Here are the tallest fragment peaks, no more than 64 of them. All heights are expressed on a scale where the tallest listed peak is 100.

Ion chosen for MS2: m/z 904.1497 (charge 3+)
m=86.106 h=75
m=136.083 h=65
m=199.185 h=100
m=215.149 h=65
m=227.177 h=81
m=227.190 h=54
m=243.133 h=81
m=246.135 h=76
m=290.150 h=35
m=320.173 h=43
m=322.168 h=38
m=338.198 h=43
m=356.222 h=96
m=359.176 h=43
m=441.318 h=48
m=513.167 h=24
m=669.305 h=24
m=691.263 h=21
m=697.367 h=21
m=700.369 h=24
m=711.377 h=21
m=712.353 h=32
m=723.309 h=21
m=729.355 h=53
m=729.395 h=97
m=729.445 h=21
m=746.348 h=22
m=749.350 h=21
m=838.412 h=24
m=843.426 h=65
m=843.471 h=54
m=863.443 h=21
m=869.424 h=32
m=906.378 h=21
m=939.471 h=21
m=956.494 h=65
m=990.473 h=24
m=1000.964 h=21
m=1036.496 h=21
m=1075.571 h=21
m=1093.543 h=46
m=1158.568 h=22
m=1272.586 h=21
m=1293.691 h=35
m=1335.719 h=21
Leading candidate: LLELLKPFNFSDLSHLNPTQLDR
Estimated probability: 90%
Also possible: -
Monoisotopic mass: 2709.4490 Da
Mass error: -8.0 ppm
Cleavages seen: 6 of 22
Protein: Glutamate--tRNA ligase (gltX, A0ABD7CBJ0)
Location: 320-342
Organism: Helicobacter pylori
Order not fixed by the main ion series: L4-D12, L13-L16, P18-L21, D22-R23
Marked peaks: y2+ +DR at 290.150, y6+ at 729.395, y7+ +N at 843.426, y11+ at 1293.691, b2+ +LL at 227.177, b3+ +E at 356.222, y6-H2O+ at 711.377, y6-NH3+ at 712.353, y8-NH3+ at 939.471, y9-H2O+ at 1075.571, a2+ at 199.185, int. PFN at 359.176

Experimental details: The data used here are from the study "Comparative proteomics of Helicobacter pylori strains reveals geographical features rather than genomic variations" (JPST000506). Conditions of this sample: organism: Helicobacter pylori. Proteolytic enzyme: trypsin.